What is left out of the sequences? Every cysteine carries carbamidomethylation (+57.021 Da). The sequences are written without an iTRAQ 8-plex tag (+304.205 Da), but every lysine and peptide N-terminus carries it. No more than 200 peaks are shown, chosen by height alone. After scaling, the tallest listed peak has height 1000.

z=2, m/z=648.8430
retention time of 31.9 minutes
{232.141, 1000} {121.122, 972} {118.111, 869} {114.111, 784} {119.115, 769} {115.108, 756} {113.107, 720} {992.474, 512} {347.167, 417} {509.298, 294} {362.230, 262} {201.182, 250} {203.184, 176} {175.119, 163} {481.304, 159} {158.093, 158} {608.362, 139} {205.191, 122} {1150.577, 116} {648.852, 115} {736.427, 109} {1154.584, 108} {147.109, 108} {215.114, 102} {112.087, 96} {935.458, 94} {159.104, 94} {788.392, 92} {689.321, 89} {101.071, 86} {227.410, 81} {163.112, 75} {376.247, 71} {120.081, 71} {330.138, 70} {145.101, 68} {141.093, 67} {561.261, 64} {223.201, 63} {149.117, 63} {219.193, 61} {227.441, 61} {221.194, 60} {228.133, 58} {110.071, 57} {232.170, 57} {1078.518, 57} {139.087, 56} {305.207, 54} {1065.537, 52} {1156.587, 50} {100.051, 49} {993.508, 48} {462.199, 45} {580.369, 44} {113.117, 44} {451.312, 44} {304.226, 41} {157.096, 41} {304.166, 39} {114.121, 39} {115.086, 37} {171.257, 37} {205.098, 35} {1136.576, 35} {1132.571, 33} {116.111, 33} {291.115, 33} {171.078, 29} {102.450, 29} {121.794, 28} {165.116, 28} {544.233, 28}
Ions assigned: 101.071: Q immonium | 112.087: R-NH3 immonium | 113.107: reporter | 113.117: reporter | 114.111: reporter | 114.121: reporter | 115.108: reporter | 116.111: reporter | 118.111: reporter | 119.115: reporter | 121.122: reporter | 158.093: y1-NH3 | 175.119: y1 | 215.114: y2-NH3 | 228.133: int VQ | 232.141: y2 | 330.138: y3-NH3 | 347.167: y3 | 362.230: b1 | 462.199: y4 | 481.304: a2 | 509.298: b2 | 544.233: y5-NH3 | 561.261: y5 | 580.369: a3 | 608.362: b3 | 689.321: y6 | 736.427: b4 | 788.392: y7 | 935.458: y8 | 1065.537: b7
Matches:
* GFVQVDDGR - 0.99
Modified residues: only the fixed ones | Chemical formula: C49[13C]7H89N16[15N]O18 | Error: -4.8 ppm | Share of listed intensity explained: 73% | Observed mass: 1295.671 Da | Order not fixed by the main ion series: none

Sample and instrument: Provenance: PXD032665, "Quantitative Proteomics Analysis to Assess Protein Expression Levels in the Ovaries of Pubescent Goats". The sample material stems from Capra hircus. Peptides were generated by digestion with trypsin. Data were collected on Q Exactive HF.